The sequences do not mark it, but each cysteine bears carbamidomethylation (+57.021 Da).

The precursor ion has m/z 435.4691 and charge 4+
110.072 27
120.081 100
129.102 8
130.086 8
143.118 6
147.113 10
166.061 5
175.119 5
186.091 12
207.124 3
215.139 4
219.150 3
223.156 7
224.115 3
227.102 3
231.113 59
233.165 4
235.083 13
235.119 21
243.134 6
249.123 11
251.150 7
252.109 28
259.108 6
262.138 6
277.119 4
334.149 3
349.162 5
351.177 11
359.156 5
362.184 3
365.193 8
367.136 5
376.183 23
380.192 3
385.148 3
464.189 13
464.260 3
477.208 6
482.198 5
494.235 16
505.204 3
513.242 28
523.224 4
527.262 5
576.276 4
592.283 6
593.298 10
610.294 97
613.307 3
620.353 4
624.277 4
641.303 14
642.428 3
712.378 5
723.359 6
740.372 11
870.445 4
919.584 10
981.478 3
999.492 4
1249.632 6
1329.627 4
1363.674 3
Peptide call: EFVNHIEFLPHNDK
Posterior probability: 0.99
Precursor mass error: -0.1 ppm; Intensity explained: 73%; Bonds covered: 10 of 13; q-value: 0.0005; Source protein: tRNA (Guanine-N(7)-)-methyltransferase non-catalytic subunit wuho (LOC126912713, A0A9R0EAS1); Position in protein: 169-182; Order taken from the database: E1-F2, H5-I6, F8-L9
What each peak is: {"110.072": "imm(H)", "120.081": "imm(F)", "129.102": "y1-H2O", "130.086": "y1-NH3", "147.113": "y1", "207.124": "int(PH-CO)", "215.139": "int(IE-CO)", "223.156": "int(HI-CO)", "224.115": "int(NH-CO)", "235.119": "int(PH)", "243.134": "int(IE)", "249.123": "a2", "251.150": "int(HI)", "252.109": "int(NH)", "259.108": "b2-H2O", "262.138": "y2", "277.119": "b2", "349.162": "int(PHN)", "351.177": "int(VNH)", "359.156": "y3-NH3", "362.184": "int(HIE-H2O)", "365.193": "int(NHI)", "367.136": "int(HND)", "376.183": "b3", "380.192": "int(HIE)", "464.189": "int(PHND)", "464.260": "int(VNHI)", "494.235": "int(NHIE)", "513.242": "y4", "527.262": "int(HIEF)", "592.283": "y5-H2O", "610.294": "y5", "712.378": "a6", "740.372": "b6", "870.445": "y7", "981.478": "y8-H2O", "999.492": "y8", "1249.632": "y10", "1363.674": "b11"}

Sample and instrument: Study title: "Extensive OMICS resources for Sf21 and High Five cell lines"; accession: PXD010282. The study covers Spodoptera frugiperda and Trichoplusia ni. The sample: strain: Sf21; material: cells; extract: tryptic peptides, high pH reversed-phase prefractionated; method: MaxQuant Andromeda peak list, HCD FTMS. Digestion: trypsin. Fragments with a clear isotope pattern were recalculated as singly charged ions.